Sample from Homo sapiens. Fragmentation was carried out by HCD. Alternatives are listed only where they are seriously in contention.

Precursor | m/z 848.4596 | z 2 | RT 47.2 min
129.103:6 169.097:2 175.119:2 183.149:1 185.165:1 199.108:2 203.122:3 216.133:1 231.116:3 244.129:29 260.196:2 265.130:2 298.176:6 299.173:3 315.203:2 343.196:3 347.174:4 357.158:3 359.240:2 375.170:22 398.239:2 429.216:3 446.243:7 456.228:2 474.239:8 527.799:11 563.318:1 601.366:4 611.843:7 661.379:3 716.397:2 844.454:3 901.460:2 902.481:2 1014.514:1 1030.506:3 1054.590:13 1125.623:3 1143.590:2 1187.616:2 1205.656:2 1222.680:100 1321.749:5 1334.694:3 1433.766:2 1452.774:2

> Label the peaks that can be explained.
175.119  y1
359.240  y3
601.366  y5
716.397  y6
844.454  y7
1054.590  y9
527.799  y9++
1125.623  y10
563.318  y10++
1222.680  y11
611.843  y11++
1321.749  y12
661.379  y12++
244.129  b3
375.170  b4
474.239  b5
1205.656  y11-NH3
357.158  b4-H2O
456.228  b5-H2O
216.133  a3
347.174  a4
446.243  a5
169.097  int PA
203.122  int VM-CO
231.116  int VM

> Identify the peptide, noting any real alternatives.
SGVMVPAPIQDLEALR [99%]

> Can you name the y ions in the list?
y1, y3, y5, y6, y7, y9, y10, y11 and y12.

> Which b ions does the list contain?
b3, b4 and b5.

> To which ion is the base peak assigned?
The ion y11 accounts for m/z 1222.680: the last 11 residues (PAPIQDLEALR), charge 1+.